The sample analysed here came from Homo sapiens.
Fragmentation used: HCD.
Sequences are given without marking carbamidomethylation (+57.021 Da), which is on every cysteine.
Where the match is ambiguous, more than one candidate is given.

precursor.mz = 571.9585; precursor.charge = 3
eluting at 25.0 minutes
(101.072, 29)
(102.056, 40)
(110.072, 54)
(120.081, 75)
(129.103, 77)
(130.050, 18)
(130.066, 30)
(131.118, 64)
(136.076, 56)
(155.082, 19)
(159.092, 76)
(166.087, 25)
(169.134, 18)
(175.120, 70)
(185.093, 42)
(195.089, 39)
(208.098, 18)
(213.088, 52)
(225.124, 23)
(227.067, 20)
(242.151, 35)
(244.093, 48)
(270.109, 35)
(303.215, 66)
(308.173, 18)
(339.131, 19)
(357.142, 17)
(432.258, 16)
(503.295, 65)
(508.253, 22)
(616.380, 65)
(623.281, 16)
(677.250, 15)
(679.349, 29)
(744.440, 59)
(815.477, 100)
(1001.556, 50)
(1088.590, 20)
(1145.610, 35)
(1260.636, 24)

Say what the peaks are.
immonium Q = 101.07; immonium E = 102.06; immonium W = 159.09; y1+ = 175.12; int. DP-CO = 185.09; int. DP = 213.09; b2-NH3+ = 225.12; b2+ = 242.15; int. QD = 244.09; int. PDG = 270.11; y2+ = 303.22; int. PDGS = 357.14; y3+ = 432.26; y4+ = 503.30; y5+ = 616.38; y12++ = 679.35; y6+ = 744.44; y7+ = 815.48; y8+ = 1001.56; y9+ = 1088.59; y10+ = 1145.61; y11+ = 1260.64

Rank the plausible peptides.
IQDPDGSWAQIAEKR (very strong, 99%)

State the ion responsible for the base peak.
You are looking at y7+ at m/z 815.477, which corresponds to the last 7 residues (AQIAEKR), charge 1+.